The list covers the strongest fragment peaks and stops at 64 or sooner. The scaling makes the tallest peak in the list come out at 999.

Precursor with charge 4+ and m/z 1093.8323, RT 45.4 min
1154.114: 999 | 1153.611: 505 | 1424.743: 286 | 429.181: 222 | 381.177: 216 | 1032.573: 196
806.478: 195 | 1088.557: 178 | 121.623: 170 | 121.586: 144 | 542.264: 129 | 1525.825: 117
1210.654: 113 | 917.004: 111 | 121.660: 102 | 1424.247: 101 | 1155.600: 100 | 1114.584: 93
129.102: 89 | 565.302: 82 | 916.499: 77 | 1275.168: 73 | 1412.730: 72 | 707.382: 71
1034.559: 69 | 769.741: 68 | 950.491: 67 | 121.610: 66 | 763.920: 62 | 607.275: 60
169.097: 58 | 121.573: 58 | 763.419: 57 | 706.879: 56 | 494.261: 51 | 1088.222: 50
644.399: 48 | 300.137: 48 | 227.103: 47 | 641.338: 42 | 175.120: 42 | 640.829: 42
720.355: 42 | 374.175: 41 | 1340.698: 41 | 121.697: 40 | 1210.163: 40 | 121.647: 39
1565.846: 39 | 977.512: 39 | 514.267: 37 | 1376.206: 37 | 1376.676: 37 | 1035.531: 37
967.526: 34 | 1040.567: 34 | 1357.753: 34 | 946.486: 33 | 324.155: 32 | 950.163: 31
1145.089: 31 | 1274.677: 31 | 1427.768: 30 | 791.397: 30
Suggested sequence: KLPPEAAVPEPPADIPAMEIPEFTPAVHAGLWENLPKPFR
Estimated confidence: very likely, 90%
Molecular formula: C205H311N49O55S | Calculated mass: 4371.2766 Da | Precursor error: +5.4 ppm | Backbone bonds with an ion: 12 of 39 | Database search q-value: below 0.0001 | Protein's organism: Akkermansia muciniphila
Identified fragments:
m/z 175.120: y1
m/z 300.137: PAM internal
m/z 324.155: PPE internal
m/z 374.175: MEI internal
m/z 381.177: PPAD internal
m/z 429.181: PAME internal
m/z 494.261: PPADI internal
m/z 542.264: PAMEI internal
m/z 565.302: PPEAAV internal
m/z 607.275: PEPPAD internal
m/z 644.399: y5
m/z 706.879: b14^2
m/z 707.382: b14^2+i
m/z 763.419: b15^2
m/z 763.920: b15^2+i
m/z 806.478: b8
m/z 916.499: y16^2
m/z 917.004: y16^2+i
m/z 977.512: b19^2
m/z 1032.573: b10
m/z 1040.567: y18^2
m/z 1145.089: y20-17^2
m/z 1153.611: y20^2
m/z 1154.114: y20^2+i
m/z 1210.163: y21^2
m/z 1210.654: y21^2+i
m/z 1274.677: y22^2
m/z 1412.730: b14
m/z 1424.247: y25^2
m/z 1424.743: y25^2+i
m/z 1427.768: y12
m/z 1525.825: b15

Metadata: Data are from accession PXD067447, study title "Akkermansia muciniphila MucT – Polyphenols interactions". Taxonomy: Akkermansia muciniphila ATCC BAA-835. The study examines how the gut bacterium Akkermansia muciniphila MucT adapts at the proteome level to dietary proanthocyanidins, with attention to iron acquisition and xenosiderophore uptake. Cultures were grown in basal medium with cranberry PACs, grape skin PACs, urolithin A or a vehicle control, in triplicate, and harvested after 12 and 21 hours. Recorded for this sample: strain: MucT (ATCC BAA-835); material: cells; medium: basal medium; treatment: vehicle control; time: 21 h. Proteolysis: trypsin. Fragmentation was carried out by HCD, with Orbitrap Exploris 480 as the instrument.